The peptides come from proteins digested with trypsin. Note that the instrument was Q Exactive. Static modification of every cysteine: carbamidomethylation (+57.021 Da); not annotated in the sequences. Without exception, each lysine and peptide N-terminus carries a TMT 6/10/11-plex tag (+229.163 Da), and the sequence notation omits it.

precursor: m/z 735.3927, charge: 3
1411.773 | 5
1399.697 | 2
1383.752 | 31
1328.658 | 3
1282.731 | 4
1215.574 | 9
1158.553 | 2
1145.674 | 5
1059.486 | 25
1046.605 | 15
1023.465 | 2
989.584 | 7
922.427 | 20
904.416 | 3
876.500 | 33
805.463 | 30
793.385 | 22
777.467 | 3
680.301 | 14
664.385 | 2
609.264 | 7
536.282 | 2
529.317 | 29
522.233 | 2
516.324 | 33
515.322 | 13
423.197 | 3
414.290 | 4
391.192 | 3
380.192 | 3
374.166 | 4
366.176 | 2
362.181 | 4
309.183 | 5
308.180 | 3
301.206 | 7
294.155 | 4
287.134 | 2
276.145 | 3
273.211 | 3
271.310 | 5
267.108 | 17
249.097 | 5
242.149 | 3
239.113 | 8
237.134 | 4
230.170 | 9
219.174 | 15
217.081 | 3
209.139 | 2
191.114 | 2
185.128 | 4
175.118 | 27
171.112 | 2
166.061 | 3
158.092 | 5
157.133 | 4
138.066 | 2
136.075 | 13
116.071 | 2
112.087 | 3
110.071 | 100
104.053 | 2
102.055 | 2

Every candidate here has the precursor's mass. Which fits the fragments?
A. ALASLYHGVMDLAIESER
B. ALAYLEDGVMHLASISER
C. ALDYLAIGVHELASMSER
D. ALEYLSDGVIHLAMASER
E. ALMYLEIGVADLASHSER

C, sequence ALDYLAIGVHELASMSER.

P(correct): 99%
Matched peaks: E immonium = 102.055, M immonium = 104.053, H immonium = 110.071, R-NH3 immonium = 112.087, Y immonium = 136.075, internal-LA-CO = 157.133, y1-NH3 = 158.092, internal-IG = 171.112, y1 = 175.118, internal-LA = 185.128, internal-VH-CO = 209.139, internal-SE = 217.081, tag ion = 230.170, internal-VH = 237.134, internal-HE-CO = 239.113, internal-AIG = 242.149, internal-HE-H2O = 249.097, internal-HE = 267.108, a1 = 273.211, y2-NH3 = 287.134, internal-GVH = 294.155, b1 = 301.206, internal-HEL-H2O = 362.181, internal-VHE = 366.176, y3-NH3 = 374.166, internal-HEL = 380.192, y3 = 391.192, b2 = 414.290, internal-GVHE = 423.197, y4 = 522.233, b3 = 529.317, y5 = 609.264, y6 = 680.301, a5 = 777.467, y7 = 793.385, b5 = 805.463, b6 = 876.500, y8-H2O = 904.416, y8 = 922.427, b7 = 989.584, b8 = 1046.605, y9 = 1059.486, b9 = 1145.674, y10 = 1158.553, y11 = 1215.574, b10 = 1282.731, y12 = 1328.658, y13 = 1399.697, b11 = 1411.773